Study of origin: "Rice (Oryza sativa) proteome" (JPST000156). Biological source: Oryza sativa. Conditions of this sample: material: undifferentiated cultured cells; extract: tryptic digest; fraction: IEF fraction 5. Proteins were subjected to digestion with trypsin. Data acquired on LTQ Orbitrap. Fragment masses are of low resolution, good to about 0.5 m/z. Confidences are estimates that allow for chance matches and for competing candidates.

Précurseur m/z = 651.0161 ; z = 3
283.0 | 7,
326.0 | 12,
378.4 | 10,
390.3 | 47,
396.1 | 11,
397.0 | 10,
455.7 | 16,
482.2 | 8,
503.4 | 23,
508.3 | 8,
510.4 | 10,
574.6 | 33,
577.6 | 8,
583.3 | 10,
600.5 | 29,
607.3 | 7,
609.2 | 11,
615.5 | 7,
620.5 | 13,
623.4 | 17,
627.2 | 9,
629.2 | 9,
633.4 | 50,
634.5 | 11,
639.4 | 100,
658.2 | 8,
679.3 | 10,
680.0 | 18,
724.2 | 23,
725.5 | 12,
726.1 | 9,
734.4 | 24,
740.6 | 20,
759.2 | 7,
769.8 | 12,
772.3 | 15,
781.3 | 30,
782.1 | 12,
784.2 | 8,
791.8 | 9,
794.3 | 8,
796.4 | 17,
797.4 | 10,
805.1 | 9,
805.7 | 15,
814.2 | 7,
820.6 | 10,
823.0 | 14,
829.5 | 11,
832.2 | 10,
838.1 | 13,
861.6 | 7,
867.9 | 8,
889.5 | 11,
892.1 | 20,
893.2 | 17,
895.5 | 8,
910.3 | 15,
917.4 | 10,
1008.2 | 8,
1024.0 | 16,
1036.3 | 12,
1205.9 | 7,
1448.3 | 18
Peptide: QTIAGNILVGSYC(cam)AITNR (almost certain)
PTMs: carbamidomethylation on C13 | Formula: C83H139N25O27S | Theoretical neutral mass: 1949.9993 Da | Cleavages seen: 10 of 17 | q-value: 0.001 | Protein: Eukaryotic translation initiation factor 6 (OJ1340_C08.131, Q0D492) | Residues: 140-157 | Organism: Oryza sativa | Order not shown by the fragments: Q1-T2, G5-I7, L8-V9, G10-Y12, N17-R18
Marked peaks: y3 (390.3) | b9^2 (455.7) | y4 (503.4) | y5 (574.6) | b12-H2O^2 (600.5) | y11^2 (627.2) | y6 (734.4) | y14^2 (769.8) | b15^2 (781.3) | y15^2 (805.1) | b16-H2O^2 (823.0) | b16^2 (832.2) | y16^2 (861.6)